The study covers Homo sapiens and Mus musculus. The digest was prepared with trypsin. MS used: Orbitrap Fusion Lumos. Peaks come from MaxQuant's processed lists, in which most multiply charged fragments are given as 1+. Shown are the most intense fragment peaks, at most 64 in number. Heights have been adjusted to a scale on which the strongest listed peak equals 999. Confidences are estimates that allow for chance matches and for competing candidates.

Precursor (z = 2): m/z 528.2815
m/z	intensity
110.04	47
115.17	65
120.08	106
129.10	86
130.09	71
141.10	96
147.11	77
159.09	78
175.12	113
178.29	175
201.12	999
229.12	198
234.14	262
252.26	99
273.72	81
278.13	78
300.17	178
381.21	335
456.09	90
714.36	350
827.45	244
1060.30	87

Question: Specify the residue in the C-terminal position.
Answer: K (lysine).

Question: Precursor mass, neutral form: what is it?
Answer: That works out to 1054.548 Da: (m/z − 1.00728) × 2.

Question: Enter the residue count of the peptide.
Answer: Residues: 8.

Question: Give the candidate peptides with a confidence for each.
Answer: DLLWFFSK 99%

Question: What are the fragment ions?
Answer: 120.08 imm(F); 129.10 y1-H2O; 130.09 y1-NH3; 147.11 y1; 159.09 imm(W); 201.12 a2; 229.12 b2; 234.14 y2; 300.17 internal-LW; 381.21 y3; 714.36 y5; 827.45 y6

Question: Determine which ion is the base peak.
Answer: Ion a2 is the peak at m/z 201.12: the first 2 residues (DL), charge 1+, minus CO.

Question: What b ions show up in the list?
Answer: b2.

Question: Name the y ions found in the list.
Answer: y1, y2, y3, y5 and y6.

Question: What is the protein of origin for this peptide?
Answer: Sterol O-acyltransferase 1 (Soat1, Q61263, Mus musculus), residues 425 to 432.